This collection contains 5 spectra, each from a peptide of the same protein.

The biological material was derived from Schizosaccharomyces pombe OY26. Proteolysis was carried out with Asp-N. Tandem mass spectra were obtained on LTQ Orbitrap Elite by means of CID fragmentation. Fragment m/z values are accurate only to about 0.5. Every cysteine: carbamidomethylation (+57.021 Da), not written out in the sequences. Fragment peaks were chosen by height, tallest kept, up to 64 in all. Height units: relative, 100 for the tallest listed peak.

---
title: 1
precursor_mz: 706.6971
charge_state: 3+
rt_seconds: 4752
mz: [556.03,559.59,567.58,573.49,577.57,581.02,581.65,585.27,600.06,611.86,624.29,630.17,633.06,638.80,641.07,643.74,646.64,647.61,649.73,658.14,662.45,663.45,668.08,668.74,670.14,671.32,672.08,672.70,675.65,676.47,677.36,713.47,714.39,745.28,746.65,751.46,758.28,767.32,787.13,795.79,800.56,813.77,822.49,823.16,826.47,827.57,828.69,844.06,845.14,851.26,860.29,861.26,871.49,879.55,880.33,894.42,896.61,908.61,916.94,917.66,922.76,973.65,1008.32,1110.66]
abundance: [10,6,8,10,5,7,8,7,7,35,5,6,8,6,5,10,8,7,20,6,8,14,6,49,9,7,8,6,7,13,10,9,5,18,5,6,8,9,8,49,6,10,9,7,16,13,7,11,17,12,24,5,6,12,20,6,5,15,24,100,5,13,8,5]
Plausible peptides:
1. DGINETHIQHFIKKFYAG	99%
Ions assigned:
y13^2+: 795.79
y17^3+: 668.74
y15^3+: 611.86
y14^2+: 860.29
y15^2+: 916.94
b8: 880.33
y12^2+: 745.28
y7: 826.47
y11^2+: 676.47
y8 or y16^2+: 973.65
y9^2+: 556.03
b10^2+: 573.49
b14-H2O^2+: 822.49
b7 or b13^2+: 767.32
y6: 713.47
b9: 1008.32
y5: 585.27
b6: 630.17
y6 M+1: 714.39
y9: 1110.66

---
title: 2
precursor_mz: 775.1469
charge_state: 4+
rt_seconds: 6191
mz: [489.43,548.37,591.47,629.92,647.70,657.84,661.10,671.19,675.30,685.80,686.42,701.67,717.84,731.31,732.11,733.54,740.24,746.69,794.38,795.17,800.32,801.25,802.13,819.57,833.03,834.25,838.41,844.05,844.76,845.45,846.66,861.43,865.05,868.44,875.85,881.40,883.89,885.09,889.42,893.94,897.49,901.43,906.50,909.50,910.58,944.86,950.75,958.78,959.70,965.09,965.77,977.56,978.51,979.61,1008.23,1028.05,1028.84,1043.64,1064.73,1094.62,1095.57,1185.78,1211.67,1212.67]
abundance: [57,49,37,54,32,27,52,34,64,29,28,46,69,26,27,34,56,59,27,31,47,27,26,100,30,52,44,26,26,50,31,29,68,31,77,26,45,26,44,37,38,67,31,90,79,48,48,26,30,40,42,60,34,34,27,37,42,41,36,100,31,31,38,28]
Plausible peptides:
1. DDFQKVYFPAHIVEQVSPEKFKFEAV	99%
Ions assigned:
y9: 1094.62
b15^2+: 909.50
y15^2+: 875.85
y6: 740.24
b14^2+: 845.45
b10: 1211.67
y18^2+: 1028.05
y7: 868.44
y9 M+1: 1095.57
y18^3+: 685.80
b10 M+1: 1212.67
b12^2+: 731.31
b16^2+: 958.78

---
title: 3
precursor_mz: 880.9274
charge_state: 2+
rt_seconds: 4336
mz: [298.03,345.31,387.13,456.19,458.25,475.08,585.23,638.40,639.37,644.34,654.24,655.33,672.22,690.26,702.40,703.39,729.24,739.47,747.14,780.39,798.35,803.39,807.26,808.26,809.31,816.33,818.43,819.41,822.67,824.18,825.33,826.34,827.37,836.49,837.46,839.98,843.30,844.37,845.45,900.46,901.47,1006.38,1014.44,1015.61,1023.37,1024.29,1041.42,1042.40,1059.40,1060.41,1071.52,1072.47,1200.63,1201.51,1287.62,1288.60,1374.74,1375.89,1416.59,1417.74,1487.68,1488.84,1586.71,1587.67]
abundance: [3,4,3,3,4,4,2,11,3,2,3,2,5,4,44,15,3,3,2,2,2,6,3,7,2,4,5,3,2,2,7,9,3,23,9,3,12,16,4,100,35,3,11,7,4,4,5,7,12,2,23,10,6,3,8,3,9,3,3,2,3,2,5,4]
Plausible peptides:
1. DSLASSEGNPTPM[Oxidation]LAVR	99%
Ions assigned:
y8: 900.46
y6: 702.40
y8 M+1: 901.47
y10: 1071.52
b9-NH3: 844.37
y6 M+1: 703.39
b9-H2O: 843.30
b11: 1059.40
y9: 1014.44
y10 M+1: 1072.47
y13: 1374.74
y12: 1287.62
y9 M+1: 1015.61
b11-NH3: 1042.40
y7: 803.39
y11: 1200.63
b7-H2O: 672.22
b11-H2O: 1041.42
b16: 1586.71
b9-NH3 M+1: 845.45
b16 M+1: 1587.67
b7: 690.26
y3: 345.31
y4: 458.25
b15: 1487.68
y11 M+1: 1201.51
y12 M+1: 1288.60
y13 M+1: 1375.89
b8-H2O: 729.24
b4: 387.13
b14: 1416.59
b3-H2O: 298.03
b5-H2O: 456.19
b15 M+1: 1488.84
b14 M+1: 1417.74
y12^2+: 644.34
b8: 747.14
b11 M+1: 1060.41

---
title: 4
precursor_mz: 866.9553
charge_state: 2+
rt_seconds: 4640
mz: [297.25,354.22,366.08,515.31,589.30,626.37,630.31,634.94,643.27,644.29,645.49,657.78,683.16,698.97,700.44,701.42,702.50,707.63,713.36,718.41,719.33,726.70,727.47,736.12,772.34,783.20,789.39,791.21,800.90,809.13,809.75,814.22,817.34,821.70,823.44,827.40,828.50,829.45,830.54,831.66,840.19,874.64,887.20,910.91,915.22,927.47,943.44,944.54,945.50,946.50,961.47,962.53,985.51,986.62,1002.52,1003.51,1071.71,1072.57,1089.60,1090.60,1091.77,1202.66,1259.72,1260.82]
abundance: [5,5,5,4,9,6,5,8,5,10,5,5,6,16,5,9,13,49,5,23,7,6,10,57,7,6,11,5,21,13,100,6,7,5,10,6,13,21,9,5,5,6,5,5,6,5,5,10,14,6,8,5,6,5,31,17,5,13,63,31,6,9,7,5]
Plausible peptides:
1. DFGPGGISGVGSLTRANK	99%
Ions assigned:
y17^2+: 809.75
y11: 1089.60
y16^2+: 736.12
y15^2+: 707.63
y11 M+1: 1090.60
y10: 1002.52
y8-NH3: 829.45
y10 M+1: 1003.51
y9: 945.50
y11-NH3: 1072.57
y6: 702.50
y8-H2O: 828.50
y7: 789.39
b7: 644.29
b11: 944.54
y5: 589.30
y12: 1202.66
y8-NH3 M+1: 830.54
b15^2+: 701.42
y13: 1259.72
y7-NH3: 772.34
y10-NH3: 985.51
b7-H2O: 626.37
y9 M+1: 946.50
y13^2+: 630.31
y13 M+1: 1260.82
b8-H2O: 713.36
y10-NH3 M+1: 986.62
y9-H2O: 927.47

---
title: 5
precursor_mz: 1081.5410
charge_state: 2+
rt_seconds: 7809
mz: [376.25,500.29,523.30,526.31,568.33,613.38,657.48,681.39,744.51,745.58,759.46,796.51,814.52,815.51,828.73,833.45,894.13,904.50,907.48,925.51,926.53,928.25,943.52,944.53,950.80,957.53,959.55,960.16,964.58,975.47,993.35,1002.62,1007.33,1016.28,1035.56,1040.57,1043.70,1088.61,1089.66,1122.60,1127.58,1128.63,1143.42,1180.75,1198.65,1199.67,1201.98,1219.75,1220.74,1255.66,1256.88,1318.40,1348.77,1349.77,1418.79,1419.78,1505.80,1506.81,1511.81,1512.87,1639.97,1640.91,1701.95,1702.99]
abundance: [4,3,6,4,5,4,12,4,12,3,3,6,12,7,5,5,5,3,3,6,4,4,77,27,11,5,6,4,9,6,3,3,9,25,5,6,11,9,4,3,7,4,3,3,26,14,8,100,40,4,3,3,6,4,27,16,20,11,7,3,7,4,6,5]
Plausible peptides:
1. DFLFKYEPSAGYSPVSEIL	99%
Ions assigned:
y12: 1219.75
b7: 943.52
y12 M+1: 1220.74
b12: 1418.79
b7 M+1: 944.53
b10: 1198.65
b18^2+: 1016.28
b13: 1505.80
b12 M+1: 1419.78
b10 M+1: 1199.67
y7: 744.51
b6: 814.52
y6: 657.48
y17^2+: 950.80
b13 M+1: 1506.81
y9: 964.58
b6 M+1: 815.51
b9: 1127.58
y14: 1511.81
y15: 1639.97
b4: 523.30
b6-H2O: 796.51
b7-H2O: 925.51
b15: 1701.95
b8: 1040.57
y13: 1348.77
y10: 1035.56
y16^2+: 894.13
b15 M+1: 1702.99
b11: 1255.66
y15 M+1: 1640.91
y13 M+1: 1349.77
b9 M+1: 1128.63
b3: 376.25
y14 M+1: 1512.87
b10-H2O: 1180.75
y7 M+1: 745.58
y8: 907.48
y11: 1122.60

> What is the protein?
Fatty acid synthase subunit beta (fas1, Q9UUG0).